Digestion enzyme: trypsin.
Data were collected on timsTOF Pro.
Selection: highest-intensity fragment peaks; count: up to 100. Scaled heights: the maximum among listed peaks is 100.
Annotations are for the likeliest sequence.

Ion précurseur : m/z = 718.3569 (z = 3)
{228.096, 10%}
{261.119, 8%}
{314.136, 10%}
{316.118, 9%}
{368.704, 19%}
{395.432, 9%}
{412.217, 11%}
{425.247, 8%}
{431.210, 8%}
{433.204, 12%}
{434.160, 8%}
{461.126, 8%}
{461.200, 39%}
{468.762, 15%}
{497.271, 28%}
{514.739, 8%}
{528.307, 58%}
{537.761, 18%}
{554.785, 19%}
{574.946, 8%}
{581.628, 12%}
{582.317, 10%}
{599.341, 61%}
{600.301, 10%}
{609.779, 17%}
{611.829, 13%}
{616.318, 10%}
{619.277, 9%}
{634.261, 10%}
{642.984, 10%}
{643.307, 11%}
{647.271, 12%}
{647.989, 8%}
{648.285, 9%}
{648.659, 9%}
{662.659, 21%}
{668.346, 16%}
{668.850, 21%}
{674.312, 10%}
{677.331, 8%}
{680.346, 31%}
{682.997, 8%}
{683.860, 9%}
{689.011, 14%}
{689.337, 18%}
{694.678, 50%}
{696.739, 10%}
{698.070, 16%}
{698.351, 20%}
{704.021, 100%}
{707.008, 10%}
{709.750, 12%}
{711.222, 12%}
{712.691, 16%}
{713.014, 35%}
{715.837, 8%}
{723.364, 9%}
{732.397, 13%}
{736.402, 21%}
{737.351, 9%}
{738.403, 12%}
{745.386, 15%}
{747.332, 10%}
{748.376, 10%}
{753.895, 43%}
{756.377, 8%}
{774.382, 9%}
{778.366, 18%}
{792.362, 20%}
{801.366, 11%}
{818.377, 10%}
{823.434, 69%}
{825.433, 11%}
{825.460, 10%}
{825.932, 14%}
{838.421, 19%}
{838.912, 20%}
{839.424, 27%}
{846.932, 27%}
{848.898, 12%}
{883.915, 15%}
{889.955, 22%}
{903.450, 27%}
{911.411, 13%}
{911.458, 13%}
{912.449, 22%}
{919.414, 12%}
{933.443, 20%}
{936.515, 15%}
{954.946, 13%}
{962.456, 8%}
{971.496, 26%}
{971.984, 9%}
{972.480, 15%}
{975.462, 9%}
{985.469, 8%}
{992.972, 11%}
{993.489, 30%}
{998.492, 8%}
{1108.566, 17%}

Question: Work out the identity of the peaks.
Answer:
y5	528.307
y6 +A	599.341
y7 +H	736.402
y7²⁺	368.704
y8 +S	823.434
y8²⁺	412.217
y9 +I	936.515
y9²⁺	468.762
y10²⁺ +G	497.271
y11 +D	1108.566
y11²⁺	554.785
y13²⁺ +NL	668.346
y14²⁺ +K(+43.01)	753.895
y15²⁺ +W	846.932
y16²⁺ +E	911.458
y17²⁺ +Y	992.972
y18³⁺ +P	694.678
b4	461.200
b5 +W	647.271
b6 +K(+43.01)	818.377
y6-NH3	582.317
y14-NH3²⁺	745.386
y15-NH3²⁺	838.421
b8-NH3²⁺	514.739
a4	433.204
a5	619.277
p-NH3³⁺	712.691
int. PYEWK(+43.01)	747.332
y13²⁺ iso1	668.850

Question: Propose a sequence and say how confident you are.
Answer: APYEWK(+43.01)NLDGISHAPNAVK (fairly confident, 90%)